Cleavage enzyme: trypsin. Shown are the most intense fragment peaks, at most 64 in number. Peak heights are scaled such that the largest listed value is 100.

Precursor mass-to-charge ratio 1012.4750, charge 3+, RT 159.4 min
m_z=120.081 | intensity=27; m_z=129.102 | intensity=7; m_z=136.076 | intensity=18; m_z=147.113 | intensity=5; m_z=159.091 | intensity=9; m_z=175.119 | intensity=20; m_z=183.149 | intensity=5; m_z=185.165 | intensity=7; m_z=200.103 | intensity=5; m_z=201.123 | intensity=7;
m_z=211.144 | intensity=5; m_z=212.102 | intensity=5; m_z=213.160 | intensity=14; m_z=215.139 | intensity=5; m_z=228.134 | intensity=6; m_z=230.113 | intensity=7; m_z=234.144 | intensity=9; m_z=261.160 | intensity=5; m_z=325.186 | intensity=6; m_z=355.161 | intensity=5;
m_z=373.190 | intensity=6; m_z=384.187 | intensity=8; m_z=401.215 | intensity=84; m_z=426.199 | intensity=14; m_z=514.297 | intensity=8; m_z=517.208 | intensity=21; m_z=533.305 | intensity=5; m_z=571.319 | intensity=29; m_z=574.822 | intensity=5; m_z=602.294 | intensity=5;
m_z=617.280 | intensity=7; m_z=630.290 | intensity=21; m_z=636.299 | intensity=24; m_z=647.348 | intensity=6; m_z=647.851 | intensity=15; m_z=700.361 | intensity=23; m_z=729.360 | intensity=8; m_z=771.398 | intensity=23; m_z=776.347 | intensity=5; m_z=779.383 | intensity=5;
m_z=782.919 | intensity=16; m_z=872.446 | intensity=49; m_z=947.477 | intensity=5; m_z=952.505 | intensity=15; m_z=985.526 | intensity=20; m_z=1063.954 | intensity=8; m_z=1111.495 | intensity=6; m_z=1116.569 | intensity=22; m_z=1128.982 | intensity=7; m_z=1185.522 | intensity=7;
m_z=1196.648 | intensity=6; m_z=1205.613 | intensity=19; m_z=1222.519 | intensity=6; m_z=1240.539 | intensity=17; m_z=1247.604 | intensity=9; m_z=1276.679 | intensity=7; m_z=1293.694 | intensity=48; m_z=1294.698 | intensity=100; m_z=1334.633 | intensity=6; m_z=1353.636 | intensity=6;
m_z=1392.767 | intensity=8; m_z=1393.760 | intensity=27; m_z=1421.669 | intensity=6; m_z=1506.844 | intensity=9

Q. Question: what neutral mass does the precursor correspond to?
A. 3034.403 Da, where the mass equals 3 times (m/z − 1.00728).

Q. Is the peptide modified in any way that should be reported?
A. Yes, the peptide bears oxidation on M7.

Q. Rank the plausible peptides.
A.
1. TAYDVTM[Oxidation]EALEIGGFSSMMITAEGIPER (almost certain)

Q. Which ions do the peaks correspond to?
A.
m/z 401.22: y3
m/z 872.45: y8
m/z 571.32: y5
m/z 120.08: imm(F)
m/z 771.40: y7
m/z 700.36: y6
m/z 1116.57: y10
m/z 175.12: y1
m/z 985.53: y9
m/z 136.08: imm(Y)
m/z 1240.54: b11
m/z 1247.60: y11
m/z 384.19: y3-NH3
m/z 514.30: y4
m/z 201.12: VT internal
m/z 228.13: IGG internal
m/z 1334.63: y12
m/z 1421.67: y13
m/z 1111.50: b10
m/z 1222.52: b11-H2O
m/z 211.14: IP internal
m/z 215.14: IT internal
m/z 183.15: IP-CO internal